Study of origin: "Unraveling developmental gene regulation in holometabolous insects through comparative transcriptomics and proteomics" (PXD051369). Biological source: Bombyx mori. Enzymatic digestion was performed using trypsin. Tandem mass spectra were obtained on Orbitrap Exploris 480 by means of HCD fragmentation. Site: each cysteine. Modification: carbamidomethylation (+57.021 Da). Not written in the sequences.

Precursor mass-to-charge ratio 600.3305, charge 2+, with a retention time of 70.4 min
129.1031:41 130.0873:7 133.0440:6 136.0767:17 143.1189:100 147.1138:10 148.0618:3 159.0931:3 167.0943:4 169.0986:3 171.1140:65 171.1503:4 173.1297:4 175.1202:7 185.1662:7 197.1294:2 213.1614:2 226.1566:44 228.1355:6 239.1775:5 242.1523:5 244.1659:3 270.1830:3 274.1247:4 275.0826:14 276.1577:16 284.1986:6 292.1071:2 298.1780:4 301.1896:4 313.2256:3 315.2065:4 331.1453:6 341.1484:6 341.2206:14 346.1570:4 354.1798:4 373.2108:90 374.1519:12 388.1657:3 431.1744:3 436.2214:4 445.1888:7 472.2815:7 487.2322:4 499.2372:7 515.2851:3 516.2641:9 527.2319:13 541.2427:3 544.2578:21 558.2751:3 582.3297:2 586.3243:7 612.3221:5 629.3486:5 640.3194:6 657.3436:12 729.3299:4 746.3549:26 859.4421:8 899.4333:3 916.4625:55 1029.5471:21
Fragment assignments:
a(2): 143.1189
y(3): 373.2108
b(2): 171.1140
y(8): 916.4625
int. PK: 226.1566
y(6): 746.3549
y(9): 1029.5471
y(2): 276.1577
int. CN: 275.0826
b(4): 341.2206
int. CNV: 374.1519
y(7): 859.4421
y(4): 472.2815
int. VI-CO: 185.1662
y(5): 586.3243
int. GICN: 445.1888
b(3): 284.1986
immonium C(cam): 133.0440
int. GIC: 331.1453
int. IC: 274.1247
y(6)-NH3: 729.3299
int. ICN: 388.1657
y(8)-NH3: 899.4333
a(4): 313.2256
y(1): 148.0618
int. VIG: 270.1830
int. VI: 213.1614
int. VP: 197.1294
Match: AVIGICNVPKE [very strong]
Mods: only the fixed ones
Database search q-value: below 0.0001
Protein match: NAD(P)-binding domain-containing protein (A0A8R2R8H8)
Residues: 195-205
Order taken from the database: A1-V2